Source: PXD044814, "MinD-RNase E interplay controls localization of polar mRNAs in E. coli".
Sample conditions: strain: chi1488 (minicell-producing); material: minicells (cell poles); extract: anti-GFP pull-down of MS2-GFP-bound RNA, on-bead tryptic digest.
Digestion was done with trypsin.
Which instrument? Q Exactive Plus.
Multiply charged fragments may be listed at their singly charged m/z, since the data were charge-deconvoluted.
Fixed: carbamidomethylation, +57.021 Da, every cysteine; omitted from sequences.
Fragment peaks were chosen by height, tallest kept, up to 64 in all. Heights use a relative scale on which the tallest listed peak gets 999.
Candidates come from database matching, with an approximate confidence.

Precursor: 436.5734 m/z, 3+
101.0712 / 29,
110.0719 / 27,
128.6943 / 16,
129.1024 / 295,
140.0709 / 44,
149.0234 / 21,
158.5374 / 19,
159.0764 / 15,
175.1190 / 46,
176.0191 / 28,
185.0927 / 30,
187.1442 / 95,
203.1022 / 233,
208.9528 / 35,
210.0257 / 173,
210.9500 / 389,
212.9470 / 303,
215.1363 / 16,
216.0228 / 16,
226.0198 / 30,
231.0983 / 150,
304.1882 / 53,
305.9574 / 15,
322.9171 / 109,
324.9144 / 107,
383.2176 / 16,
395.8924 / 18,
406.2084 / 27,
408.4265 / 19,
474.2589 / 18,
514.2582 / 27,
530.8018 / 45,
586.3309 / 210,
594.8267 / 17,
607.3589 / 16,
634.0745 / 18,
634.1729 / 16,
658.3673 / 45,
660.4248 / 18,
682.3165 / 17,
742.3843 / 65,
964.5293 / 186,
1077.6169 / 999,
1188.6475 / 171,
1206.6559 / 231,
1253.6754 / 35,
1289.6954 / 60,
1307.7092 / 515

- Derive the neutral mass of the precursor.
  1306.698 Da, calculated as (m/z − 1.00728) × 3.

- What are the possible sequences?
  TELKNDRYLR
Estimated confidence: 98%
Lower-ranked matches: none close

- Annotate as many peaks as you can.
  175.1190 (y_1+), 203.1022 (a_2+), 231.0983 (b_2+), 304.1882 (y_4++), 474.2589 (y_7-NH3++), 530.8018 (y_8-NH3++), 586.3309 (b_5+), 594.8267 (y_9-H2O++), 607.3589 (y_4+), 964.5293 (y_7+), 1077.6169 (y_8+), 1188.6475 (y_9-H2O+), 1206.6559 (y_9+), 1307.7092 (p+)

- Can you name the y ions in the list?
  y1, y4, y7, y8 and y9.

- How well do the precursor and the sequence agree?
  Theoretical m/z = 436.5737, thus error = -0.7 ppm.

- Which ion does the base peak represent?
  The m/z 1077.6169 peak is y_8+, meaning the last 8 residues (LKNDRYLR), charge 1+.